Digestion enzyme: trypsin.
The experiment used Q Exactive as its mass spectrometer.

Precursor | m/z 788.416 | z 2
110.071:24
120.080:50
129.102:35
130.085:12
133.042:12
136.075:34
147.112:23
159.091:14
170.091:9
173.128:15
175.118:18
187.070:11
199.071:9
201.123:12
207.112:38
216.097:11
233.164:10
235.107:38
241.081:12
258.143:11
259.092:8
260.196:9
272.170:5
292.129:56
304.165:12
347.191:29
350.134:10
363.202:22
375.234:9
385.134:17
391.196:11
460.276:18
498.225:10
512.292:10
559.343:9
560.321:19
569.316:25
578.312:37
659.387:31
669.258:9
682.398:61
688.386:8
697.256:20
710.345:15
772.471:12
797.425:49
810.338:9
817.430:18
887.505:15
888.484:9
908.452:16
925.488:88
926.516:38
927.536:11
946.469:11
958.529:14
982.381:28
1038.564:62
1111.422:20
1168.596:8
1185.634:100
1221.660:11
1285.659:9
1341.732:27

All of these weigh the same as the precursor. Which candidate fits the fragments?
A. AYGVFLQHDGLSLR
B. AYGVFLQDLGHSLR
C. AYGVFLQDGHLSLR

Final answer: B, AYGVFLQDLGHSLR. Matches among the b and y ions: 10 for A, 13 for B and 11 for C.

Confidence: 99%
Peak identities: 110.071 -> H immonium, 120.080 -> F immonium, 136.075 -> Y immonium, 173.128 -> internal SL-CO, 175.118 -> y1+, 201.123 -> internal SL, 207.112 -> a2+, 235.107 -> b2+, 292.129 -> b3+, 304.165 -> internal GVF, 363.202 -> a4+, 375.234 -> y3+, 391.196 -> b4+, 512.292 -> y4+, 569.316 -> y5+, 682.398 -> y6+, 797.425 -> y7+, 908.452 -> y8-NH3+, 925.488 -> y8+, 1038.564 -> y9+, 1185.634 -> y10+, 1341.732 -> y12+